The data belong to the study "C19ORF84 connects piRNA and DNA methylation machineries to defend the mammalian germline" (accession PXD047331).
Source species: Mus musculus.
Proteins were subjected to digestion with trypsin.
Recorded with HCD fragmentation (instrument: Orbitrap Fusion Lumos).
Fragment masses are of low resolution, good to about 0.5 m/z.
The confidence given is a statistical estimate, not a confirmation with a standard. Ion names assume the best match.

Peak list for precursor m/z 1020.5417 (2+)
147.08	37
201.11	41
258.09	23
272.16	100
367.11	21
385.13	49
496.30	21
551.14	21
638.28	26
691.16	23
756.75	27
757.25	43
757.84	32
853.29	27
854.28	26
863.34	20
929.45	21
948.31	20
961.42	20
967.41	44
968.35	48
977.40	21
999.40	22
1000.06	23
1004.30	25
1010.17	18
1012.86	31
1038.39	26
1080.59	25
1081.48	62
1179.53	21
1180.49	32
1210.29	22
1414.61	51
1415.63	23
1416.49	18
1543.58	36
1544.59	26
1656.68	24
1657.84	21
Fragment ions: 147.08 is y(1) +K | 551.14 is y(4) +LYQ | 638.28 is y(5) +S | 853.29 is y(7) +SQ | 967.41 is y(8) +N | 1080.59 is y(9) +L | 1179.53 is y(10) +V | 977.40 is y(17)++ | 201.11 is b(2) +SL | 272.16 is b(3) +A | 385.13 is b(4) +I | 258.09 is y(2)-NH3 | 367.11 is b(4)-H2O
Peptide: SLAILESM[Oxidation]VLNSQSLYQK, near certain
Mods: oxidation on M8
Error: +3.9 ppm
Intensity explained: 37%
Measured neutral mass: 2039.069 Da
Order taken from the database: L5-M8, S12-Q13, L15-Q17